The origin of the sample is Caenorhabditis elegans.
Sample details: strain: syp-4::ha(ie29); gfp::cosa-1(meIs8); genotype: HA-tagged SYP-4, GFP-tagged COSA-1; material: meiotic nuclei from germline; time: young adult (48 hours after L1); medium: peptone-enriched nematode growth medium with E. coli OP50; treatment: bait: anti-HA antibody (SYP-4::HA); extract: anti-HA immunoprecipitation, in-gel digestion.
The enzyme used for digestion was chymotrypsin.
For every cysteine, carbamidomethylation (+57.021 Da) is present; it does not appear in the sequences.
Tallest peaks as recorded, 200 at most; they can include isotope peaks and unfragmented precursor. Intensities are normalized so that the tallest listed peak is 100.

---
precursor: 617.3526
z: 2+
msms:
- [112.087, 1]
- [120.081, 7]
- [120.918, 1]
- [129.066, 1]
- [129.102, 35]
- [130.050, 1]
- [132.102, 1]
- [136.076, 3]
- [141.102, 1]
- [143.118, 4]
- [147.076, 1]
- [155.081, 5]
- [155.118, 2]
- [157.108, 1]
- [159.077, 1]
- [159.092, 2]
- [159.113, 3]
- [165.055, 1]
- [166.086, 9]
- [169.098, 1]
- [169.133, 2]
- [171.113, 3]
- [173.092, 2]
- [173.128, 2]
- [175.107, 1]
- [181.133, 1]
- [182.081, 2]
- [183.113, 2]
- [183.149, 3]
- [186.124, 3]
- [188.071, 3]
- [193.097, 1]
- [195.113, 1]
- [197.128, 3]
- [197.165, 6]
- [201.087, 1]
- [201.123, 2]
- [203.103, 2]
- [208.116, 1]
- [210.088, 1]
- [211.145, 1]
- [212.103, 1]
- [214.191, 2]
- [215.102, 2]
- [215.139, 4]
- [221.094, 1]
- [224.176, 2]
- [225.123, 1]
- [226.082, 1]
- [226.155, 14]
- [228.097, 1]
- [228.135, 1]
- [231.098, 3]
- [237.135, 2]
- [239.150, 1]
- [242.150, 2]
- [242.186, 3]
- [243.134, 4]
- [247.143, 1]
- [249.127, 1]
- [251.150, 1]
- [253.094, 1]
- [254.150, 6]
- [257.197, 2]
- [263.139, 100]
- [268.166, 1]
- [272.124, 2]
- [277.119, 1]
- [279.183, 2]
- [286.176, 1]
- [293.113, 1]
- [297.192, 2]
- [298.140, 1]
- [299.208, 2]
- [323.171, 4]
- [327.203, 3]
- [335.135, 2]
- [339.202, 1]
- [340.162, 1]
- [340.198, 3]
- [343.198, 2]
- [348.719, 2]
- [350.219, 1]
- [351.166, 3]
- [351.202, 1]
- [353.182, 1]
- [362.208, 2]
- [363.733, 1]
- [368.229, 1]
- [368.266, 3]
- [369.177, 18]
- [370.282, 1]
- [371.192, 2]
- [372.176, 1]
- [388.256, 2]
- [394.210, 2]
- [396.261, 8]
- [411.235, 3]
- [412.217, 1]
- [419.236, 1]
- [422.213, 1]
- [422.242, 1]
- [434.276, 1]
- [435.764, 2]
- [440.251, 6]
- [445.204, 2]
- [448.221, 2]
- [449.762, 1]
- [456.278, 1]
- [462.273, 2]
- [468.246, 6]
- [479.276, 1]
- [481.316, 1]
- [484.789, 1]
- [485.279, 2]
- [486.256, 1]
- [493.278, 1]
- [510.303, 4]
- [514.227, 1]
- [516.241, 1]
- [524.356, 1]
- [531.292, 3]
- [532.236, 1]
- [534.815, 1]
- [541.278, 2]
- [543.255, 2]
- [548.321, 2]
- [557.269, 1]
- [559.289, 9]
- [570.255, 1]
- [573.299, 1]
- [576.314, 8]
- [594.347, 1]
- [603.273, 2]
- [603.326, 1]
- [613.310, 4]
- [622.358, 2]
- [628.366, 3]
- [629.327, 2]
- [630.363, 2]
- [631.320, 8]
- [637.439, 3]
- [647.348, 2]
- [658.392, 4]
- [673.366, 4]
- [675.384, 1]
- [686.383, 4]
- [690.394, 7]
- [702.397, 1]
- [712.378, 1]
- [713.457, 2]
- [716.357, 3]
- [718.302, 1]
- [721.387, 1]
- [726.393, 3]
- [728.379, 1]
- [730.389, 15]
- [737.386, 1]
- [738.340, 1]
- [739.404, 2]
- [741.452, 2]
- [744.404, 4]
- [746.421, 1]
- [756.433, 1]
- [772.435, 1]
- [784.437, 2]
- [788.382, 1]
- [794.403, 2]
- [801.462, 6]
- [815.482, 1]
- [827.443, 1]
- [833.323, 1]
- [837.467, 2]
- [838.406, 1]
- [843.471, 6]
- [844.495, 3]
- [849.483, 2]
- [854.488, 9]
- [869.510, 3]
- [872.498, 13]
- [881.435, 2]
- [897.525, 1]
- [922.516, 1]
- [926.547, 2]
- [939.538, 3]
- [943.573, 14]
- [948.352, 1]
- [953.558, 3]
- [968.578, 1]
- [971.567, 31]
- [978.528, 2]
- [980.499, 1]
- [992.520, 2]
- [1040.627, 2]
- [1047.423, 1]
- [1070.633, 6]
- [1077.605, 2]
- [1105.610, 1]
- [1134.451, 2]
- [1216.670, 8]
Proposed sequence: KIGYNPKAVPF
Est. probability: 99%
Alternative assignments: none
Modified residues: none
Chemical formula: C60H92N14O14
Calculated mass: 1232.6917 Da
Mass error: -0.9 ppm
Protein match: Elongation factor 1-alpha (eef-1A.1, P53013)
Protein positions: 180-190
Observed mass: 1232.691 Da
Order taken from the database: none
Ions assigned: 120.081 is immonium F | 136.076 is immonium Y | 143.118 is int(IG-CO) | 166.086 is y1 | 169.133 is int(VP-CO) | 171.113 is int(IG) | 193.097 is int(GY-CO) | 197.128 is int(VP) | 212.103 is int(NP) | 214.191 is a2 | 221.094 is int(GY) | 224.176 is b2-H2O | 226.155 is int(PK) | 242.186 is b2 | 263.139 is y2 | 268.166 is int(AVP) | 297.192 is int(PKA) | 299.208 is b3 | 335.135 is int(GYN) | 340.198 is int(NPK) | 362.208 is y3 | 396.261 is int(PKAV) | 411.235 is int(NPKA) | 434.276 is a4 | 448.221 is int(IGYN) | 462.273 is b4 | 534.815 is b10 2+ | 548.321 is a5 | 559.289 is b5-NH3 | 576.314 is b5 | 658.392 is y6 | 673.366 is b6 | 772.435 is y7 | 784.437 is b7-NH3 | 801.462 is b7 | 854.488 is b8-H2O | 872.498 is b8 | 943.573 is a9 | 953.558 is b9-H2O | 971.567 is b9 | 992.520 is y9 | 1105.610 is y10